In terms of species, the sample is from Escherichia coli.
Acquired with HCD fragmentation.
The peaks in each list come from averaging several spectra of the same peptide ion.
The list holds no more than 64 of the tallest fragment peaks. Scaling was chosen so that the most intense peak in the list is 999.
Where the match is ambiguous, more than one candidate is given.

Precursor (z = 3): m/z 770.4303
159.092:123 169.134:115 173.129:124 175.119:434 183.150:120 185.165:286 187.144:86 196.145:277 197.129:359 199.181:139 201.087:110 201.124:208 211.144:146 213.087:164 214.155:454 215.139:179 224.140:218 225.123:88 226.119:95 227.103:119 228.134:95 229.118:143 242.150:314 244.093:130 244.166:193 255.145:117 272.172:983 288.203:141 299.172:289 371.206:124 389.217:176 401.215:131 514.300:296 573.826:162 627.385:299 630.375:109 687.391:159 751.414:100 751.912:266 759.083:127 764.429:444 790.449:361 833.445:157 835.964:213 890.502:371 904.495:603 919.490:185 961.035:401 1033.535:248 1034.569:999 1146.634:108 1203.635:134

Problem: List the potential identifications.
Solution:
1. QLFIHRPTIGLNEYLIEPR | 0.99

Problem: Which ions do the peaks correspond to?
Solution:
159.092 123 ?
169.134 115 ?
173.129 124 ?
175.119 434 y1
183.150 120 ?
185.165 286 ?
187.144 86 internal TI-CO
196.145 277 ?
197.129 359 internal TI-H2O
199.181 139 ?
201.087 110 ?
201.124 208 ?
211.144 146 ?
213.087 164 ?
214.155 454 a2
215.139 179 internal TI
224.140 218 b2-H2O
225.123 88 b2-NH3
226.119 95 ?
227.103 119 internal EP
228.134 95 internal LN
229.118 143 ?
242.150 314 b2
244.093 130 internal NE
244.166 193 ?
255.145 117 y2-NH3
272.172 983 y2
288.203 141 ?
299.172 289 ?
371.206 124 b3-H2O
389.217 176 b3
401.215 131 y3
514.300 296 y4
573.826 162 ?
627.385 299 y5
630.375 109 b11-NH3^2
687.391 159 b12-NH3^2
751.414 100 b13-H2O^2
751.912 266 b13-NH3^2
759.083 127 ?
764.429 444 prec-H2O^3
790.449 361 y6
833.445 157 b14-NH3^2
835.964 213 y14^2
890.502 371 ?
904.495 603 y15^2
919.490 185 y7
961.035 401 y16^2
1033.535 248 y8
1034.569 999 y17^2
1146.634 108 ?
1203.635 134 y10

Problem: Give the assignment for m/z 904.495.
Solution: mz=904.495; ion=y15^2; description=the last 15 residues (HRPTIGLNEYLIEPR), charge 2+

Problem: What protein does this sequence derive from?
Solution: Stress response kinase A (srkA, P0C0K3), residues 139 to 157.

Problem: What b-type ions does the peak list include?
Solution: b2 and b3.